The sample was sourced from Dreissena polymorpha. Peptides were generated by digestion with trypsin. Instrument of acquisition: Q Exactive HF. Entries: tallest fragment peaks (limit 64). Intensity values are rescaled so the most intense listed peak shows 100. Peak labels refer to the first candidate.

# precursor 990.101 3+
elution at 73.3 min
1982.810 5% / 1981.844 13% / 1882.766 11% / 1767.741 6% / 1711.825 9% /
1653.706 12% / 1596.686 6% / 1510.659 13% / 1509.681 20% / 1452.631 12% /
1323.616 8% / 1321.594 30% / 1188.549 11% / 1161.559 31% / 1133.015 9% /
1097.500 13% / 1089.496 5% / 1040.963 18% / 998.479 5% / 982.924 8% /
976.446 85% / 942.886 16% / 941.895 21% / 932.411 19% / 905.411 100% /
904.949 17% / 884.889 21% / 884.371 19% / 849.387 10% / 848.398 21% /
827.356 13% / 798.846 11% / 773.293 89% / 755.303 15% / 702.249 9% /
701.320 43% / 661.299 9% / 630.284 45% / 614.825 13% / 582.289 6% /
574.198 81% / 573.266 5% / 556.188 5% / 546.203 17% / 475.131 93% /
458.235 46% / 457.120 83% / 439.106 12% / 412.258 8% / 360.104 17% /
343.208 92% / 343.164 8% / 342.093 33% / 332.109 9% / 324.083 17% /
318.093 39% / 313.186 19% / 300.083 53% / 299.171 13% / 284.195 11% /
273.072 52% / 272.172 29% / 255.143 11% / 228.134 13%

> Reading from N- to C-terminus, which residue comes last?
R = arginine.

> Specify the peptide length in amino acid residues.
The peptide is 28 residues long.

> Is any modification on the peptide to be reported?
Yes, it is modified: carbamidomethylation on C1, carbamidomethylation on C17 and carbamidomethylation on K18.

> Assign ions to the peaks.
272.172,y2 +PR
343.208,y3 +A
458.235,y4 +D
573.266,y5 +D
630.284,y6 +G
701.320,y7 +A
905.411,y9 +GF
976.446,y10 +A
1161.559,y11 +K(cam)
1321.594,y12 +C(cam)
661.299,y12(2+)
1452.631,y13 +M
1596.686,y15 +SG
798.846,y15(2+)
1653.706,y16 +G
827.356,y16(2+)
1767.741,y17 +N
884.371,y17(2+)
1882.766,y18 +D
941.895,y18(2+)
255.143,y2-17
284.195,internal ALV
342.093,internal DED-18
360.104,internal DED

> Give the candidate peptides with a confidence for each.
C(cam)DEDVAALVIDNGSGMC(cam)K(cam)AGFAGDDAPR
ID confidence: strong, 90%

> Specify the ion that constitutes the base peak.
Ion y9 is the peak at m/z 905.411: the last 9 residues (GFAGDDAPR), charge 1+.

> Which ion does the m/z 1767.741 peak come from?
The peak at m/z 1767.741 is assigned to y17, which represents the last 17 residues (NGSGMCKAGFAGDDAPR), charge 1+.